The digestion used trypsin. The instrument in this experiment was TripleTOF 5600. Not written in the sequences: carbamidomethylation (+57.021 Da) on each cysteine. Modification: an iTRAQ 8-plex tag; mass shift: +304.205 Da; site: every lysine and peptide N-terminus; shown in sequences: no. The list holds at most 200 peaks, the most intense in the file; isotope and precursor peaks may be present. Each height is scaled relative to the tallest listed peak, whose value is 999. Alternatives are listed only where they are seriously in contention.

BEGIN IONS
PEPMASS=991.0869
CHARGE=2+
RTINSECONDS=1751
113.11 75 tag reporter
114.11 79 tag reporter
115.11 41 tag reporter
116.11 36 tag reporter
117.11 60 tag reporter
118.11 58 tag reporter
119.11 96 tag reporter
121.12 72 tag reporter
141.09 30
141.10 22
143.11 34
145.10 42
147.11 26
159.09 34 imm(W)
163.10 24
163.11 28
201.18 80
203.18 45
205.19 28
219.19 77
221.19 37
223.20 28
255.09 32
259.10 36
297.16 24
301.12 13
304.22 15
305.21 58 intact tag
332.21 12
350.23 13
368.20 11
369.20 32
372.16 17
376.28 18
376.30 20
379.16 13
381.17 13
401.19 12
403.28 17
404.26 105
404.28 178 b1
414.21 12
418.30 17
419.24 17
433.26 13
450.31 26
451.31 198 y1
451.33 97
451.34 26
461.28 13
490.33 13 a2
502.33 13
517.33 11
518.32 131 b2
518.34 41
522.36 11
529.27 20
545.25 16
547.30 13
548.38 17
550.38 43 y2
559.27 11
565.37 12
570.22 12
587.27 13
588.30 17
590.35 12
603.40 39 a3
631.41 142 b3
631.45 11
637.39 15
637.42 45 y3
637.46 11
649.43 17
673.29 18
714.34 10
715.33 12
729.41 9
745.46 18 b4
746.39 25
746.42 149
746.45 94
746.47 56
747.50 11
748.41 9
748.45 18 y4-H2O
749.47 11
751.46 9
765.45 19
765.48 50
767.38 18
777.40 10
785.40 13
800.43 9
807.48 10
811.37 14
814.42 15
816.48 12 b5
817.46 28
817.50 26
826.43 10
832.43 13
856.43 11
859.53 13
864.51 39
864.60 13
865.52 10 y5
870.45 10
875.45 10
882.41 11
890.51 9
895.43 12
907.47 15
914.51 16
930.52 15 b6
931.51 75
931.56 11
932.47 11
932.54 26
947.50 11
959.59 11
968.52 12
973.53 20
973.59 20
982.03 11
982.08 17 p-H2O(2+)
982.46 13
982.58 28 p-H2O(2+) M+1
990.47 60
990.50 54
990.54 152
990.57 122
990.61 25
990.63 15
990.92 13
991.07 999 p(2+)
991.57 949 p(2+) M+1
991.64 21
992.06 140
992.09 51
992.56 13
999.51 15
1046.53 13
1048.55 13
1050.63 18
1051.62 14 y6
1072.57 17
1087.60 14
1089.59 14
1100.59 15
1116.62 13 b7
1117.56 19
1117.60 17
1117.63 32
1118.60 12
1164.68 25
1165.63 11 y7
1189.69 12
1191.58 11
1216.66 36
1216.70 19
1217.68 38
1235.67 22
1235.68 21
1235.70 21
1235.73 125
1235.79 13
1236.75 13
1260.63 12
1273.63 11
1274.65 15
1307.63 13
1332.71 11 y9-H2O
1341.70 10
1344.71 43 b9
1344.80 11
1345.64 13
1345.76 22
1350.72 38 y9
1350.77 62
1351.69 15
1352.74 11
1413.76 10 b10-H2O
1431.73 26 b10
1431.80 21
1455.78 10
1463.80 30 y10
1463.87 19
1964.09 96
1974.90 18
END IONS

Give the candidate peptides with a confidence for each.
* VNINANWVESVK	98%

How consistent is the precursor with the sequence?
The m/z should be 991.0700 in theory, so the error is +17.1 ppm.

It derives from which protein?
Aminopeptidase (Ahy_A07g033251, A0A445C8Y0), residues 874 to 885.

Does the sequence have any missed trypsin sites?
Missed sites: 0.

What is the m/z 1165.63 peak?
m/z 1165.63 represents y7, namely the last 7 residues (NWVESVK), charge 1+.